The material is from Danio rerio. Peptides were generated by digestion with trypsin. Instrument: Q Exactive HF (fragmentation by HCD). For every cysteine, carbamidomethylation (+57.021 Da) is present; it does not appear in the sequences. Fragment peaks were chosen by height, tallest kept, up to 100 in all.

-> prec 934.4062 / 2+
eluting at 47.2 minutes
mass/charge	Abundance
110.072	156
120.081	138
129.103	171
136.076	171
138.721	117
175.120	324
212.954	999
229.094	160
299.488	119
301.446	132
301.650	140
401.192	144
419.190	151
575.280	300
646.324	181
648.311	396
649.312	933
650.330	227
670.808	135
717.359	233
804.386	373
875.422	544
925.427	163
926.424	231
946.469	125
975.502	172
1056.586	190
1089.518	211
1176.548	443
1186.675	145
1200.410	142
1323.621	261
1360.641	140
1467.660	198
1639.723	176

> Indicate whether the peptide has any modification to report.
None.

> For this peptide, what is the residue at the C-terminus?
Arginine, i.e. R.

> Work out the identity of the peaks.
immonium F: 120.081
y1: 175.120
b2: 229.094
y3: 419.190
y5: 575.280
y7: 717.359
y8: 804.386
y9: 875.422
y11: 1089.518
y12: 1176.548
y13: 1323.621
y17: 1639.723

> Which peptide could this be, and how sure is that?
* NNGDGSFSDVASAAGVEDR (0.99)

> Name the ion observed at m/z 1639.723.
The signal at m/z 1639.723 is annotated y17: the last 17 residues (GDGSFSDVASAAGVEDR), charge 1+.

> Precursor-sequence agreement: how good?
Error in ppm: -0.1 (calculated m/z 934.4063).

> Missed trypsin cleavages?
The peptide contains none.